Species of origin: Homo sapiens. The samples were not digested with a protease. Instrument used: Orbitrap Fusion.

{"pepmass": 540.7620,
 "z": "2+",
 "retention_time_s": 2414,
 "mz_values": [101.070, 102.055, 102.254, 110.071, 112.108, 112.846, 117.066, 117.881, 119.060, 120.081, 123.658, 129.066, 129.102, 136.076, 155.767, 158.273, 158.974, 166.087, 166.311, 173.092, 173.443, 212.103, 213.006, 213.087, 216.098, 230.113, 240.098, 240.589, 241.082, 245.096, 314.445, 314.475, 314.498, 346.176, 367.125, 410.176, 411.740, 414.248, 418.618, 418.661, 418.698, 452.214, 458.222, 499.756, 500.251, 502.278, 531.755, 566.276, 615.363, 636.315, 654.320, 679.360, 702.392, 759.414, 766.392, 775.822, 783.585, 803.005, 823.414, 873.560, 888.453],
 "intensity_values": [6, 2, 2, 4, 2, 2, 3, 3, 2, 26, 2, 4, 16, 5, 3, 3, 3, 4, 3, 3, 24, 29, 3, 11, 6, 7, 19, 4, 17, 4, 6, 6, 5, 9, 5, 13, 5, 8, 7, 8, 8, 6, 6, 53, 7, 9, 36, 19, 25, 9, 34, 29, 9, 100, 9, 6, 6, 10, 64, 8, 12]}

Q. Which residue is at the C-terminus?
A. F, that is, phenylalanine.

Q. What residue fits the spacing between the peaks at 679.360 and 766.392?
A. For a gap of 87.032, the match is serine (S), with residue mass 87.032.

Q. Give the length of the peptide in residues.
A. Peptide length = 9 residues.

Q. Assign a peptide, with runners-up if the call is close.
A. {"QEGSLRPM(+15.99)F": "very high"}

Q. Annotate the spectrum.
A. [(166.087, "y1"), (410.176, "y3"), (566.276, "y4"), (679.360, "y5"), (766.392, "y6"), (823.414, "y7"), (458.222, "b8^2+"), (346.176, "y3-CH4SO"), (502.278, "y4-CH4SO"), (615.363, "y5-CH4SO"), (702.392, "y6-CH4SO"), (759.414, "y7-CH4SO"), (888.453, "y8-CH4SO"), (240.098, "b2-H2O"), (241.082, "b2-NH3"), (654.320, "b6-NH3"), (101.070, "a1"), (230.113, "a2"), (531.755, "parent-H2O^2+"), (414.248, "int GSLR"), (102.055, "immonium E"), (120.081, "immonium F")]